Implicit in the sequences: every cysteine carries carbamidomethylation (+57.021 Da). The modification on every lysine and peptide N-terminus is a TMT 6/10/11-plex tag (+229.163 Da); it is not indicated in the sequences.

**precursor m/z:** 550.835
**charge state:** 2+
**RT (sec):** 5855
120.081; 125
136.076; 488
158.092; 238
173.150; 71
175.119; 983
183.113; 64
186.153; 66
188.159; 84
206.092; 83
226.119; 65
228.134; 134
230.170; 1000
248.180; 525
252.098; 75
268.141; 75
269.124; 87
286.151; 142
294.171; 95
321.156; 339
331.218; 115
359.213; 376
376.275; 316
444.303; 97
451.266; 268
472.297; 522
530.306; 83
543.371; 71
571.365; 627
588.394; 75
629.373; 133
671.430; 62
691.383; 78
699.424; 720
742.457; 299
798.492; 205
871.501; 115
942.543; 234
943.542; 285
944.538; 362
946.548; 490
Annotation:
y1-NH3: 158.092
y1: 175.119
int. VQ: 228.134
whole tag: 230.170
y2-NH3: 286.151
a1: 331.218
b1: 359.213
a2: 444.303
b2: 472.297
y4: 530.306
a3: 543.371
b3: 571.365
y5: 629.373
a4: 671.430
b4: 699.424
y6: 742.457
b5: 798.492
What it could be:
#1 ELVQVQR | confident
PTMs: only the fixed ones | Formula: C45[13C]4H86N13[15N]O14 | Matched intensity: 57% | Bond coverage: 6 of 6 | From protein: 3'-5' exoribonuclease HELZ2 (HELZ2, Q9BYK8) | Residues: 2105-2111 | Taxon: Homo sapiens | Neutral mass: 1099.655 Da | Residues whose order the peaks leave open: none

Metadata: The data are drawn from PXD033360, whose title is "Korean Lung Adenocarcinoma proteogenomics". This sample is of Homo sapiens origin. Recorded for this sample: material: lung tissue; clinical group: never-smoker lung adenocarcinoma without EGFR or ALK alteration; extract: tryptic peptides, high-pH reversed-phase fraction, global proteome; fraction: 10. The enzyme used for digestion was trypsin. Instrument = Q Exactive; fragmentation = HCD.